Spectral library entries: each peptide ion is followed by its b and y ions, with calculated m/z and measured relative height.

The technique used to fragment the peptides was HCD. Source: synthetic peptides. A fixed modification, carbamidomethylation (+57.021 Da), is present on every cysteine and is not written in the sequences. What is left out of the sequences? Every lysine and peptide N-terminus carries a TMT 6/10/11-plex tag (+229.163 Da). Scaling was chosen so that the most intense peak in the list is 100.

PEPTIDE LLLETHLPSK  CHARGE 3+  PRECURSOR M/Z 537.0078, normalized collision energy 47
peak 280.68 7 y(3)(2+)
peak 343.25 68 b(1)
peak 376.28 55 y(1)
peak 456.34 87 b(2)
peak 463.31 47 y(2)
peak 560.36 100 y(3)
peak 569.42 64 b(3)
peak 673.44 6 y(4)
peak 698.46 100 b(4)
peak 799.51 36 b(5)